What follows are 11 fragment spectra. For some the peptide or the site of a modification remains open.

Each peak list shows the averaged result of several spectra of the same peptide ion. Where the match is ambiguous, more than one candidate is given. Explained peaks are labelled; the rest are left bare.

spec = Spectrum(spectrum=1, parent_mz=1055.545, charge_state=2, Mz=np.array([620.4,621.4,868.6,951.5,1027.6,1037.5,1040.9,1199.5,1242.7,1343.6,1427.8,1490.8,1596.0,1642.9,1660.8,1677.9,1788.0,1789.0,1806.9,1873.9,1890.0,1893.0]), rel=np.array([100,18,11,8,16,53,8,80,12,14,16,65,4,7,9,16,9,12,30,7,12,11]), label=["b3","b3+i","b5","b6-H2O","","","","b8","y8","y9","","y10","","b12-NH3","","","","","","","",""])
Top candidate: [+304.2054]-EADFTTDDM[+15.9949]ILSK[+304.2054] - 0.90
Monoisotopic mass: 2109.0761 Da
Matched intensity: 61%

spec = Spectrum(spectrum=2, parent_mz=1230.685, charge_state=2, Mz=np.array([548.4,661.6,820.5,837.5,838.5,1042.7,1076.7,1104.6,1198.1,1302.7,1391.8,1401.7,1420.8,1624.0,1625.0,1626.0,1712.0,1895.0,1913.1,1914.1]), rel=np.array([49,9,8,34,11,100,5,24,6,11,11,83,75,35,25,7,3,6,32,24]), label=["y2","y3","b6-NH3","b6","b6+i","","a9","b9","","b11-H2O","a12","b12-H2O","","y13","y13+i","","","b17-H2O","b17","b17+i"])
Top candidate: [+304.2054]-GLMSGSPGIESVPGPELPK[+304.2054] - 0.60

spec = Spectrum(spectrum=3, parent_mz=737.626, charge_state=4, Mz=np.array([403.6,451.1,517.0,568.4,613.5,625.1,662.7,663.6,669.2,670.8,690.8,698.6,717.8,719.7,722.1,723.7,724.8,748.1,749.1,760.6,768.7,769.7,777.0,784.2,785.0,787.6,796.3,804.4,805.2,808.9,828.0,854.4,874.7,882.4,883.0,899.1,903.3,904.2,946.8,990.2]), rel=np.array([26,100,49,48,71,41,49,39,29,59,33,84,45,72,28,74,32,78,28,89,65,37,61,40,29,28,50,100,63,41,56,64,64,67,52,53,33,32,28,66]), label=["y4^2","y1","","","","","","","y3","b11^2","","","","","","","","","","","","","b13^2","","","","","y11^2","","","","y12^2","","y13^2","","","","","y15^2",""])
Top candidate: [+304.2054]-DGFVM[+15.9949]GEGAGVLVMESLEHAM[+15.9949]K[+304.2054] - 0.95
Monoisotopic mass: 2946.4751 Da
Matched intensity: 25%

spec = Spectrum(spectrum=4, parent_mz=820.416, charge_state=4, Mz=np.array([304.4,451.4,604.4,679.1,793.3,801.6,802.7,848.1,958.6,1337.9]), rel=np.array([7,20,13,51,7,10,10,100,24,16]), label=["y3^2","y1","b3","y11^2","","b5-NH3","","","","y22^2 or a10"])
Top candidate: [+304.2054]-EVALTEPGTYSFYC[+57.0215]APHQGAGMVGK[+304.2054] - 0.60

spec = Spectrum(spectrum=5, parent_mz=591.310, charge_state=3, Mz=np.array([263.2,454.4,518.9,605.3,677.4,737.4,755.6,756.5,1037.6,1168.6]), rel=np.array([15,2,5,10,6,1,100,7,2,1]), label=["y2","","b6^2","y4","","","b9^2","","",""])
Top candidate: [+304.2054]-NLDFLEMWRPF - 0.90
Monoisotopic mass: 1770.9070 Da
Matched intensity: 87%

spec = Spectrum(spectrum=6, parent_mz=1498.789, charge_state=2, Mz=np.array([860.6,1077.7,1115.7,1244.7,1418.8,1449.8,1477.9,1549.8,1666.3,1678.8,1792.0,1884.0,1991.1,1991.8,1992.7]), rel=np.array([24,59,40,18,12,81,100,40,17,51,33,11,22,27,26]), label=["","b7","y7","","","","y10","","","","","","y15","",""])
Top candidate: [+304.2054]-LELAQFAELEAFSQFSSDLDK[+304.2054] - 0.60

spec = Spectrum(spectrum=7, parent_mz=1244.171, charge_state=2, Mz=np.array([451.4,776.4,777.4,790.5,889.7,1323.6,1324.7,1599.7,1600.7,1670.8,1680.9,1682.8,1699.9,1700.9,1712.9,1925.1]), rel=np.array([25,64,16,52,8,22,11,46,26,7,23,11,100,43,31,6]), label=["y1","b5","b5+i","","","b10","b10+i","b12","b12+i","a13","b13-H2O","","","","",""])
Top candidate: [+304.2054]-AVGEDGNTFQFEVPQIK[+304.2054] - 0.90
Monoisotopic mass: 2486.3267 Da
Matched intensity: 49%

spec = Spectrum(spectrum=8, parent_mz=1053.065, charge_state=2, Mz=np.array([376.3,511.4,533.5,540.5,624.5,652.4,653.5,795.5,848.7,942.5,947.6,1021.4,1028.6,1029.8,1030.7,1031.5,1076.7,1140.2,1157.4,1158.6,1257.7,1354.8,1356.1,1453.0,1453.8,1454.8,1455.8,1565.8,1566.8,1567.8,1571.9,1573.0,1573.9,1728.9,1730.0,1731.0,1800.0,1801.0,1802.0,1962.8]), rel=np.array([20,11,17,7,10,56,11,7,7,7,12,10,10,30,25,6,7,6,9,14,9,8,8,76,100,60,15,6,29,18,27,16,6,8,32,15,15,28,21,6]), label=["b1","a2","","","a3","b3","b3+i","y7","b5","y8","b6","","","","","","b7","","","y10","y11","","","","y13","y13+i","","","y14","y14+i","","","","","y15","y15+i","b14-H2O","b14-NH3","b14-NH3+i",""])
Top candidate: [+304.2054]-AYLPVVESFGFSSQ[+0.9840]LR - 0.99
Monoisotopic mass: 2104.1148 Da
Matched intensity: 62%

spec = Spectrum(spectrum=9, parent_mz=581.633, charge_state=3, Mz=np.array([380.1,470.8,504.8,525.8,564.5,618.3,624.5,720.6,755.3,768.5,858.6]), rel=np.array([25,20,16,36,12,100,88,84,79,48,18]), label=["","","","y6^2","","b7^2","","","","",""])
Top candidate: [+304.2054]-SWDYTYDGK[+304.2054] - 0.60

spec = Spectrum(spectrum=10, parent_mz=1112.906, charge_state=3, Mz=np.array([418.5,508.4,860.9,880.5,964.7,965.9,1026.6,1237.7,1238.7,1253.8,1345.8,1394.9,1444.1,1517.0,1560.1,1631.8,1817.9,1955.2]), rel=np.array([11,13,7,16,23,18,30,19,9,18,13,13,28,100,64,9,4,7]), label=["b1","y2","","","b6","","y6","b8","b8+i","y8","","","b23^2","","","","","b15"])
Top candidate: [+304.2054]-LYVGNLSWGVDDM[+15.9949]ALENLFNEQGK[+304.2054] - 0.75 / [+304.2054]-LYVGNLSW[+15.9949]GVDDMALENLFNEQGK[+304.2054] - 0.15

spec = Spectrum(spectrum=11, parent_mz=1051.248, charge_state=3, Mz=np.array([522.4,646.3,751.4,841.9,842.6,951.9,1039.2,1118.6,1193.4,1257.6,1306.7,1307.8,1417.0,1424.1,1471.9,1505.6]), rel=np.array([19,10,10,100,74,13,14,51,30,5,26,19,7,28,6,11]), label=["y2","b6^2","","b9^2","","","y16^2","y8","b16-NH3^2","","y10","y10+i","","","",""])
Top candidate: [+304.2054]-QK[+304.2054]PISEEFDYTSGPTIEVAK[+304.2054] - 0.90
Monoisotopic mass: 3150.7217 Da
Matched intensity: 64%

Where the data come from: This sample is of Arabidopsis thaliana origin. MS2 fragmentation method: CID. Low-resolution MS/MS; allow 0.5 m/z on fragment masses.